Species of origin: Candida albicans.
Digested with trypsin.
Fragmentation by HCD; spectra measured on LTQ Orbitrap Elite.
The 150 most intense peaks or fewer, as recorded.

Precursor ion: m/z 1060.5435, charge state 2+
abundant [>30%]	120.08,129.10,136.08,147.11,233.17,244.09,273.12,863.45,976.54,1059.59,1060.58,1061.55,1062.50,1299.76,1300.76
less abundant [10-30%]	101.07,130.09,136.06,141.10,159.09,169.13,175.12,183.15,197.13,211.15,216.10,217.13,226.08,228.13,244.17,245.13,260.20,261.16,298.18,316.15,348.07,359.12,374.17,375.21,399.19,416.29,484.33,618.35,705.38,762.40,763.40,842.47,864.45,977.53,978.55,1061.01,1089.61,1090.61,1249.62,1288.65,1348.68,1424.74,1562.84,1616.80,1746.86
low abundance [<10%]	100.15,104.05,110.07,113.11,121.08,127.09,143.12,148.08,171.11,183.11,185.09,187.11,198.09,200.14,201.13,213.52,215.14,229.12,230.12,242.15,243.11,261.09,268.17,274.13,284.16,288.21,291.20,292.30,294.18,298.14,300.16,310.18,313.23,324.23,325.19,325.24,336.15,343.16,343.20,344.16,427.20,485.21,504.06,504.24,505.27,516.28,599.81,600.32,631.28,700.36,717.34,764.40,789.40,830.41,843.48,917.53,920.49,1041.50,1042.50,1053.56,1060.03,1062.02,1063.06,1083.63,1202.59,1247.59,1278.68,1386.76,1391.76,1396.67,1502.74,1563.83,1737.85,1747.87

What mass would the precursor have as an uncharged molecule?
By the relation M = (m/z − 1.00728) × 2, M is 2119.072 Da.

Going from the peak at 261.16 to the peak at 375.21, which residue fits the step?
Gap of 114.05 observed, consistent with residue mass 114.04 for asparagine (N).

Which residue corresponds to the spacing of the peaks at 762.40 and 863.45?
For a gap of 101.05, the match is threonine (T), with residue mass 101.05.

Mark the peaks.
ion	m/z
y1	147.11
y2	260.20
y4	416.29
y6	618.35
y7	705.38
y8	762.40
y9	863.45
y10	976.54
y11	1089.61
y13	1299.76
y14	1386.76
b2	261.16
b3	375.21
b4	504.24
b14	1502.74
y1-H2O	129.10
y1-NH3	130.09
a2	233.17
internal SPL	298.18
internal PLL	324.23
internal NED	359.12
immonium F	120.08
immonium F 13C	121.08
y8 13C	763.40
y8 13C2	764.40
y9 13C	864.45
y11 13C	1090.61

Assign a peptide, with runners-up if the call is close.
1. FLNEDDSPLLLTGSSDGVIK | confident

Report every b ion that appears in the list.
b2, b3, b4 and b14.

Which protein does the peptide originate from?
Ubiquitin-binding TORC1 subunit (KOG1, Q5A2C3), residues 1141 to 1160.